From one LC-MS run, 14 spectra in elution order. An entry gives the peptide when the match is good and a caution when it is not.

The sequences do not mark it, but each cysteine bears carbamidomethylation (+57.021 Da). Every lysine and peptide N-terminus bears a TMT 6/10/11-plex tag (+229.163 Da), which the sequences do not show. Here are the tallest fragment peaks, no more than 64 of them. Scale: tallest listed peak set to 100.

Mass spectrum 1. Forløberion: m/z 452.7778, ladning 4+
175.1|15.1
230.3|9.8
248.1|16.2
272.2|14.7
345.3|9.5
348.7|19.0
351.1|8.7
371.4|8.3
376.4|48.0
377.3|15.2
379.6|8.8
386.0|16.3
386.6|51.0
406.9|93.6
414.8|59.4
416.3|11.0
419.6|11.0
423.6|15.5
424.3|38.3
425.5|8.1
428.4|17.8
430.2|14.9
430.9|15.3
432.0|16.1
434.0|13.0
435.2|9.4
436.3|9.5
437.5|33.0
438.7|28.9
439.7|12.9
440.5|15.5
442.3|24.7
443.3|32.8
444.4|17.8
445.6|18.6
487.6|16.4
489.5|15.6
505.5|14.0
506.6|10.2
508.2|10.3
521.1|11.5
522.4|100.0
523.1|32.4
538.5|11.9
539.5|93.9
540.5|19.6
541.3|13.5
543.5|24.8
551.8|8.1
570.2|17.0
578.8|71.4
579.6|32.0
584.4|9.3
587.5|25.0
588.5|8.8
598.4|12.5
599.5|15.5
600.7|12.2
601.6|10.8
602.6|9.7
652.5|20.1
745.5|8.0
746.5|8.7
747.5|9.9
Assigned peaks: none made
Shortlist: no confident match
Measured neutral mass: 1807.082 Da

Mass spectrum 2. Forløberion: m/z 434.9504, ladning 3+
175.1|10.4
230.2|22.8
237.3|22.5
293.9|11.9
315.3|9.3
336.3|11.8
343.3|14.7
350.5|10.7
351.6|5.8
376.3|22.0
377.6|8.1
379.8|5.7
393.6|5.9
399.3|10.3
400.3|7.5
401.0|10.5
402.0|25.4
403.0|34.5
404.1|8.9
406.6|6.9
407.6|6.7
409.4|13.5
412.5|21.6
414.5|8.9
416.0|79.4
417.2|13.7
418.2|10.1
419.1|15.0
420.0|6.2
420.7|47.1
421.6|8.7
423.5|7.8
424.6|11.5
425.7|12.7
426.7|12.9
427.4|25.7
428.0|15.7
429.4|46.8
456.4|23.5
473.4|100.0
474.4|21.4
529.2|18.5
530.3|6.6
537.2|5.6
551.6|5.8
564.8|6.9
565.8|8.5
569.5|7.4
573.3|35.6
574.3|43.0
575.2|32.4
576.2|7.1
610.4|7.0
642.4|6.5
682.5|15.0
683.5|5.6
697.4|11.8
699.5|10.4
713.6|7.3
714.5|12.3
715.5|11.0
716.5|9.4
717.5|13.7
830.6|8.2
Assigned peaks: 376.3: y1 +K, 473.4: y2 +P, 237.3: y2++, 717.5: y4 +IM, 293.9: b3++ +RVT, 699.5: b4 +I, 350.5: b4++, 830.6: b5 +M, 416.0: b5++, 569.5: b3-NH3, 429.4: prec-H2O+++, 474.4: y2 13C
Shortlist: {"RVTIMPK": 0.50, "anything else": 0.50}
Measured neutral mass: 1301.829 Da

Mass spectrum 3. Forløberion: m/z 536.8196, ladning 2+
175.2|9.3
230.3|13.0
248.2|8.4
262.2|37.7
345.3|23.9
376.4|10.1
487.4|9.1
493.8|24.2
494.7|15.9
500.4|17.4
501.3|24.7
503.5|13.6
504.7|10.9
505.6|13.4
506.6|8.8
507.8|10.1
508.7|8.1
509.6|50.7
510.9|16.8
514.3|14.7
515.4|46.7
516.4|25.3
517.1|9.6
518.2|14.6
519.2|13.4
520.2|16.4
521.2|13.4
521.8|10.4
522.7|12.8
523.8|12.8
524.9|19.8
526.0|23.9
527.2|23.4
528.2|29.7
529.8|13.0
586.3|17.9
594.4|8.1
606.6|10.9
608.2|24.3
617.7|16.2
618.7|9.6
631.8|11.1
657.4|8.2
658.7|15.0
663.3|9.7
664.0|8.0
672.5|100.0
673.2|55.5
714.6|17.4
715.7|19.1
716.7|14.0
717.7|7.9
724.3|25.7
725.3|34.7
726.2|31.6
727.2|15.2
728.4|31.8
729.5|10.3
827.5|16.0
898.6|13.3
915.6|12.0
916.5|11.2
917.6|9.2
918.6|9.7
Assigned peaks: 175.2: y1 +R, 487.4: y5, 728.4: y7 +LQ, 345.3: b1 +D, 586.3: b3 +LQ, 657.4: b4 +A, 714.6: b5 +G, 827.5: b6 +L, 898.6: b7 +A, 528.2: prec-H2O++, 729.5: y7 13C
Shortlist: {"DLQAGLAR": 0.80, "anything else": 0.20}
Measured neutral mass: 1071.625 Da

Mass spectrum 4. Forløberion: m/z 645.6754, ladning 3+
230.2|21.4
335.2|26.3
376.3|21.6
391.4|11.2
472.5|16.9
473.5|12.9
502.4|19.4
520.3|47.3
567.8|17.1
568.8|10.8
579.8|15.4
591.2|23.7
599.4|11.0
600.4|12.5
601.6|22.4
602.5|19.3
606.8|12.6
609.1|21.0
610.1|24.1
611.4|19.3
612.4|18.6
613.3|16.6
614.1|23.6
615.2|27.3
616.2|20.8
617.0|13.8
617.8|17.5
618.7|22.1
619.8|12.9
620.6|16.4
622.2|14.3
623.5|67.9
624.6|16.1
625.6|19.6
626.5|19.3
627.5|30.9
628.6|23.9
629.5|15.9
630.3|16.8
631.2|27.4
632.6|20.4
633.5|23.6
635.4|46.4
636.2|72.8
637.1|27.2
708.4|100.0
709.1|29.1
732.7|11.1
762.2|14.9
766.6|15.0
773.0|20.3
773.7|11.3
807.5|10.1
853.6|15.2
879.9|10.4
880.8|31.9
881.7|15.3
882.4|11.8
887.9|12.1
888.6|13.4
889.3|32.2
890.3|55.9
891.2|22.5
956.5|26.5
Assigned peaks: 391.4: y3 +SER, 520.3: y4 +E, 635.4: y5 +D, 567.8: y8++ +KAA, 632.6: y9++ +E, 732.7: y11++ +EA, 472.5: b2 +LE, 601.6: b3 +E, 708.4: b9++, 773.0: b10++ +E, 880.8: b12++ +SE, 502.4: y4-H2O
Shortlist: {"LEEAEKAADESER": 0.98}
Calculated mass: 1933.9998 Da | Backbone bonds with an ion: 8 of 12 | Measured neutral mass: 1934.004 Da | Order not shown by the fragments: L1-E2, K6-A8, S11-E12

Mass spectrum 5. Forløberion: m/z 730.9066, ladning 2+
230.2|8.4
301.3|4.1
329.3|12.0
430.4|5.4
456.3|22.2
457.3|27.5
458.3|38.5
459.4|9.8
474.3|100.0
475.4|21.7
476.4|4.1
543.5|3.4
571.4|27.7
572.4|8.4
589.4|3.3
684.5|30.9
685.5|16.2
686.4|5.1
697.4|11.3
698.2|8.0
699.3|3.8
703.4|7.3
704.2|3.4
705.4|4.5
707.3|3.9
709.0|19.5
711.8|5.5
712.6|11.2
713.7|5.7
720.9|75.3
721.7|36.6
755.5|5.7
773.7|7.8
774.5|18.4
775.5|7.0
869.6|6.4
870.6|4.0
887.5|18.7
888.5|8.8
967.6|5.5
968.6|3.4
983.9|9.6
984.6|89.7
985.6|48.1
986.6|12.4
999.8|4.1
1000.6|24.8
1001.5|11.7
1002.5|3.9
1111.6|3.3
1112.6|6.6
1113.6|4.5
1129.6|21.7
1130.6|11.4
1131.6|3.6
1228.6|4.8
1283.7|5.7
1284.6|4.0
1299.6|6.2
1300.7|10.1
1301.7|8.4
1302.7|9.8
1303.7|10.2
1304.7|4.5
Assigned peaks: none made
Shortlist: not identified
Measured neutral mass: 1459.799 Da

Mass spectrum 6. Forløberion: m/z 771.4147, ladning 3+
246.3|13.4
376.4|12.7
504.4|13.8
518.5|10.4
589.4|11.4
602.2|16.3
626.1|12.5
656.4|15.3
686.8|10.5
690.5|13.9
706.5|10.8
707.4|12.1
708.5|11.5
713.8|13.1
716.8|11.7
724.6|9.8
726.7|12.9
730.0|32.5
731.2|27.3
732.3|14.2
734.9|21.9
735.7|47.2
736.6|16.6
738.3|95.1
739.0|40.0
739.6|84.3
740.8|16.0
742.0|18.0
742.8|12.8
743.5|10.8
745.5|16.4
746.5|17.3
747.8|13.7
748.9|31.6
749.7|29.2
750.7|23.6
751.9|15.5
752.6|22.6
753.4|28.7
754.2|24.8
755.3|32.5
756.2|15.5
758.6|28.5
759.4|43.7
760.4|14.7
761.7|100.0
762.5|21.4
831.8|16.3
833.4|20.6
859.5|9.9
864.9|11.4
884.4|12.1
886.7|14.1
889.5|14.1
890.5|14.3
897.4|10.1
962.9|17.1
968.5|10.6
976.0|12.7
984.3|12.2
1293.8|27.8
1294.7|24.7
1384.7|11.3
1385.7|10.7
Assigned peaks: none made
Shortlist: no confident match
Measured neutral mass: 2311.222 Da

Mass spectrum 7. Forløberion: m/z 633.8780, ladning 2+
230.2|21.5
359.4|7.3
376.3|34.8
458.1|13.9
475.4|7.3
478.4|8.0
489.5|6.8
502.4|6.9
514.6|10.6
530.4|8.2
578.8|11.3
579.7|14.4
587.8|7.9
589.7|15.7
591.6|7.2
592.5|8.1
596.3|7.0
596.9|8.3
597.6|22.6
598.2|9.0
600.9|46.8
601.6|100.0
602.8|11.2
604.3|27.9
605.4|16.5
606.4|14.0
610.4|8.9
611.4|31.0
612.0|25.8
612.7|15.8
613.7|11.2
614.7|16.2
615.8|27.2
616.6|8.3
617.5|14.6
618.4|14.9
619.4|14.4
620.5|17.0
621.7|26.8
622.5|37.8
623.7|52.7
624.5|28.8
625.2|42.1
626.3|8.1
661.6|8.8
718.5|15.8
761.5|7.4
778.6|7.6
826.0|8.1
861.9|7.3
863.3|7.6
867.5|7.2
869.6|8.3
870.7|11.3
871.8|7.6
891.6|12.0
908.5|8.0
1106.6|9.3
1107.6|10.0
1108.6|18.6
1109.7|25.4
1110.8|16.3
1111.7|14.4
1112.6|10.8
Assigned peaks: 376.3: y1 +K, 475.4: y2 +V, 622.5: y3 +F, 530.4: b3 +SNV, 891.6: b6 +DFV, 359.4: y1-NH3, 604.3: y3-H2O, 502.4: a3, 625.2: prec-H2O++
Shortlist: {"SNVDFVK": 0.40, "anything else": 0.60}
Measured neutral mass: 1265.741 Da

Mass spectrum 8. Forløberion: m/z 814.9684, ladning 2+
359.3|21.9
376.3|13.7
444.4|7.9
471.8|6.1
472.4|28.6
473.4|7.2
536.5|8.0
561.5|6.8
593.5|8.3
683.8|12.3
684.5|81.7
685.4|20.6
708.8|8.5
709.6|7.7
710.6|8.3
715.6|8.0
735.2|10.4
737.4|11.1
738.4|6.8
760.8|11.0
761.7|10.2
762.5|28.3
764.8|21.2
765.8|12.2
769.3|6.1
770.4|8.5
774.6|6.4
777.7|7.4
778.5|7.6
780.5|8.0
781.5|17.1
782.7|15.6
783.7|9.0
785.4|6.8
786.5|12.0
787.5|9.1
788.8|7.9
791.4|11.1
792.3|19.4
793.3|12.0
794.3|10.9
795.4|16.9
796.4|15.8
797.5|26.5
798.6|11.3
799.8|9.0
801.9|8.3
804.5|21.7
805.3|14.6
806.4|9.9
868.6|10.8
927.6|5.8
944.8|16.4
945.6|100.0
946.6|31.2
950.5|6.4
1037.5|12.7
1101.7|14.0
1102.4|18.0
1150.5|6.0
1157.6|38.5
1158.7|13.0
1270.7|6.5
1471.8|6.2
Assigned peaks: 376.3: y1 +K, 561.5: y3 +NA, 945.6: y7, 1157.6: y9 +PD, 1270.7: y10 +I, 359.3: b1 +E, 472.4: b2 +I, 684.5: b4 +PD, 781.5: b5 +P, 868.6: b6 +S, 444.4: a2, 685.4: b4 13C, 946.6: y7 13C, 1158.7: y9 13C
Shortlist: {"EIPDPSSINAK": 0.90}
Calculated mass: 1627.9187 Da | Backbone bonds with an ion: 7 of 10 | Protein's organism: Mus musculus | Measured neutral mass: 1627.922 Da | Order not shown by the fragments: P3-D4, S7-I8, N9-A10

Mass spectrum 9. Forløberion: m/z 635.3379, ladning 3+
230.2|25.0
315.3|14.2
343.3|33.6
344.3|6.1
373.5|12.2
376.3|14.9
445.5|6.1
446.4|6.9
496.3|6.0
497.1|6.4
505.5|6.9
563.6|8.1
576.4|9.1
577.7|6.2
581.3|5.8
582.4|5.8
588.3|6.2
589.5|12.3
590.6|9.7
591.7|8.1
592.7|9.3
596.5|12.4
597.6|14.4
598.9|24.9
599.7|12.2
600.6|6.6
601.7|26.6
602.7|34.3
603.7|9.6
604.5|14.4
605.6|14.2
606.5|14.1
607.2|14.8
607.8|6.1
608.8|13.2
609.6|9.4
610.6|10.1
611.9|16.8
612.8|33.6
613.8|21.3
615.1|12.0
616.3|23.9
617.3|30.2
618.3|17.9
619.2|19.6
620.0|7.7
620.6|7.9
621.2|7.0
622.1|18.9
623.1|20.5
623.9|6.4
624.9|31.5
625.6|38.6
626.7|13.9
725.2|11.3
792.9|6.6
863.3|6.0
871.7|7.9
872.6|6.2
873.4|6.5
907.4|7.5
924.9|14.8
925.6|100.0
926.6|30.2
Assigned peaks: none made
Shortlist: no confident match
Measured neutral mass: 1902.992 Da

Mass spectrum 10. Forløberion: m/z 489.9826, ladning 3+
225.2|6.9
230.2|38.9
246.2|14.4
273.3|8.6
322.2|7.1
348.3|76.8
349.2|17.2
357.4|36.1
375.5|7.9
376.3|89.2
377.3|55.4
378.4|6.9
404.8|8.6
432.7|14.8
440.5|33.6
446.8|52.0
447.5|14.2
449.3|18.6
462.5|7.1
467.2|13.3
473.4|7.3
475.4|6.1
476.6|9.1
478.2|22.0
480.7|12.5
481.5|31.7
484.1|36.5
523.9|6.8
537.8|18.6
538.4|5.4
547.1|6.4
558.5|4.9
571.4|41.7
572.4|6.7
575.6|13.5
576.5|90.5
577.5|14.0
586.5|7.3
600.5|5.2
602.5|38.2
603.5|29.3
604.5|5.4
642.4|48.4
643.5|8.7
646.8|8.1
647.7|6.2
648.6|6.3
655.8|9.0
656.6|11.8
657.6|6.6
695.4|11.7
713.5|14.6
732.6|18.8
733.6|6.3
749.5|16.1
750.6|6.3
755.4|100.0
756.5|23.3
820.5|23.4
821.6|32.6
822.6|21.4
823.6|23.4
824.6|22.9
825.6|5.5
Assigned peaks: 376.3: y1 +K, 576.5: y3 +SI, 713.5: y4 +H, 357.4: y4++, 449.3: y6++ +AL, 571.4: b3 +VLE, 642.4: b4 +A, 755.4: b5 +L, 446.8: b6++ +H, 695.4: y4-H2O, 484.1: prec-H2O+++, 572.4: b3 13C, 577.5: y3 13C, 643.5: b4 13C, 756.5: b5 13C
Shortlist: {"VLEALHSIK": 0.70, "anything else": 0.30}
Measured neutral mass: 1466.926 Da

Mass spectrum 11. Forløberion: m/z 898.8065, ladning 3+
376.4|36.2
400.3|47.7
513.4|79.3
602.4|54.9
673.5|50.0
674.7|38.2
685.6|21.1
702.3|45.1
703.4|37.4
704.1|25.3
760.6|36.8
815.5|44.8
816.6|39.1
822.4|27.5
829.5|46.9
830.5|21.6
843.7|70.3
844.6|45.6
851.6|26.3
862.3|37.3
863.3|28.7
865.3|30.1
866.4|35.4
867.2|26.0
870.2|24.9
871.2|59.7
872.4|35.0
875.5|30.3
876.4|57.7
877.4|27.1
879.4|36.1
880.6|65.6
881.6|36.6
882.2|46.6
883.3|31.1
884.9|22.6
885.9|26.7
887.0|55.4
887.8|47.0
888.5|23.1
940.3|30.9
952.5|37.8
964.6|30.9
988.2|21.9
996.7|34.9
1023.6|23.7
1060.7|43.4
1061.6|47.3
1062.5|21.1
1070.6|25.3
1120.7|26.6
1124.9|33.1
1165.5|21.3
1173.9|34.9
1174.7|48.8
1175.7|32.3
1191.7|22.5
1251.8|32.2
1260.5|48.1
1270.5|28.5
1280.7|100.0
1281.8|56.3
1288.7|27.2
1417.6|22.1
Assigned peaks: none made
Shortlist: none found
Measured neutral mass: 2693.398 Da

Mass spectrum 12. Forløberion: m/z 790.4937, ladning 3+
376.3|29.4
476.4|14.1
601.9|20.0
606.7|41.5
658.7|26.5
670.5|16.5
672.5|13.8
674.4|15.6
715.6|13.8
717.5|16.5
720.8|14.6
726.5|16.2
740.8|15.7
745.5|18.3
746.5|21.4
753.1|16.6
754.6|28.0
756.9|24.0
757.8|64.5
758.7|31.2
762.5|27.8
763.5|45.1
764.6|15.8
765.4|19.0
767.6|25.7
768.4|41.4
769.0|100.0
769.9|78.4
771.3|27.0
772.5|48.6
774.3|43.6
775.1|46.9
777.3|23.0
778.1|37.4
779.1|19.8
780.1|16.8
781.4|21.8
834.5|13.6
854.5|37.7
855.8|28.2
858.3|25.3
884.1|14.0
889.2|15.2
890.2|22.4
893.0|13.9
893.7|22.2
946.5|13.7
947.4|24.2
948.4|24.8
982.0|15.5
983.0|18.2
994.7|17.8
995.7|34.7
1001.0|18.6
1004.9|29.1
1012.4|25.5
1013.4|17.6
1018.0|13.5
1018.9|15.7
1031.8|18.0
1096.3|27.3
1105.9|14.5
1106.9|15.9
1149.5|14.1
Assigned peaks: none made
Shortlist: not identified
Measured neutral mass: 2368.459 Da

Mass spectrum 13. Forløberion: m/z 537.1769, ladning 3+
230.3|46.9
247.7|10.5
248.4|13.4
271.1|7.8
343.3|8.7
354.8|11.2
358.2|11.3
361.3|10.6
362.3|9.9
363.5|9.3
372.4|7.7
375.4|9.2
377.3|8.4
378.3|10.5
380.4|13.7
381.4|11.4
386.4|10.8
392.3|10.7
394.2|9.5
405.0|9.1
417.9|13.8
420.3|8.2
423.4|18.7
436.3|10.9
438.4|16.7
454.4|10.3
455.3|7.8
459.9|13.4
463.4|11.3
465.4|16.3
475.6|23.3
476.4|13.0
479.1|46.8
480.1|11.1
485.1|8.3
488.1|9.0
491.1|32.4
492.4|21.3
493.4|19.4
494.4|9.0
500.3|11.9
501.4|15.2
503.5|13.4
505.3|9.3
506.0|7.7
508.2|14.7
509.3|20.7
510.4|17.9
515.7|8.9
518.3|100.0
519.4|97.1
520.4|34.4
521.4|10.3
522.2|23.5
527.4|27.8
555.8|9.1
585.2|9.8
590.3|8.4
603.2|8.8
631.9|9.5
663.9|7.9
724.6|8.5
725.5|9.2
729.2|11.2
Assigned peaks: none made
Shortlist: no confident match
Measured neutral mass: 1608.509 Da

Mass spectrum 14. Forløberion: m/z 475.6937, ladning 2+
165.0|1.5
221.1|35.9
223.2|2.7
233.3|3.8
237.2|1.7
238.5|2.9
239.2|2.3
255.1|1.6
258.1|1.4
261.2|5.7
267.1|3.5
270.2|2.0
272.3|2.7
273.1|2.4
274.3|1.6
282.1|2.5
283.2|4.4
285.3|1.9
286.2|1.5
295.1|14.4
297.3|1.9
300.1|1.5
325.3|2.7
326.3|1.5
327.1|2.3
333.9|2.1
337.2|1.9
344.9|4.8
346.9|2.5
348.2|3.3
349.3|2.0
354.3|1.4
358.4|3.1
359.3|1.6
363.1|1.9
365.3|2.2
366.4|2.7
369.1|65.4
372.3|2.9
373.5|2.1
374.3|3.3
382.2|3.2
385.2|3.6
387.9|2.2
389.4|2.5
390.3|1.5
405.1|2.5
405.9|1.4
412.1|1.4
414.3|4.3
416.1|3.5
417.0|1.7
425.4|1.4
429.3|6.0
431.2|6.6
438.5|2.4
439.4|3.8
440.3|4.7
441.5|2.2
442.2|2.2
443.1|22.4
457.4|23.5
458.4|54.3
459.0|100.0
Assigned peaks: none made
Shortlist: no confident match
Measured neutral mass: 949.373 Da

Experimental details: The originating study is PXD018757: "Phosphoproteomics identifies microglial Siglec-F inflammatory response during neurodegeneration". Source species: Mus musculus. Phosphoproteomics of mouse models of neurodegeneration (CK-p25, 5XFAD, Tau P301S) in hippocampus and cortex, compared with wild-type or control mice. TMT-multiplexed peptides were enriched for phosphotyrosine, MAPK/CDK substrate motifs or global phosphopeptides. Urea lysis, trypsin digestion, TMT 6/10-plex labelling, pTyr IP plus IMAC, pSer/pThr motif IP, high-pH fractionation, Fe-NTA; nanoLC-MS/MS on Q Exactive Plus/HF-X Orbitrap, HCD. Recorded for this sample: method: TMT labelled, phosphopeptide enrichment, LC-MS/MS. Protein cleavage by trypsin. Fragmentation mode: CID. Fragment masses are of low resolution, good to about 0.5 m/z.